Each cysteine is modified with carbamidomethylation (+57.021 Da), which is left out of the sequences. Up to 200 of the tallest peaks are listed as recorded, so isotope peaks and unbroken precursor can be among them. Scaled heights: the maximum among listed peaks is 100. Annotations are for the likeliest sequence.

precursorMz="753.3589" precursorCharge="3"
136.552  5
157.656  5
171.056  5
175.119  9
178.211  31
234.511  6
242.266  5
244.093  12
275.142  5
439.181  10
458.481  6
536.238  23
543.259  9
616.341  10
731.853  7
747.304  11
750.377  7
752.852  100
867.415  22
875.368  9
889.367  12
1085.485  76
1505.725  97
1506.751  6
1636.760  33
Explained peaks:
| m/z | ion |
|---|---|
| 175.119 | y1 |
| 244.093 | b2 |
| 439.181 | int. PPED |
| 536.238 | int. PPPED |
| 543.259 | y9++ |
| 747.304 | y6 |
| 867.415 | y15++ |
| 875.368 | y7 |
| 1085.485 | y9 |
| 1636.760 | y14 |
Plausible peptides:
  ENLPAPPPEDLPLQDNNNDR 0.45
  ENLPAPPPEDIPLQDNNNDR 0.45

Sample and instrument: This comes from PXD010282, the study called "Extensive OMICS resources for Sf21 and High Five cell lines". The study's record names Spodoptera frugiperda and Trichoplusia ni. Recorded for this sample: strain: High Five; material: cells; extract: tryptic peptides, high pH reversed-phase prefractionated; method: MaxQuant Andromeda peak list, HCD FTMS. The peptides result from digestion with trypsin. Fragments with a clear isotope pattern were recalculated as singly charged ions.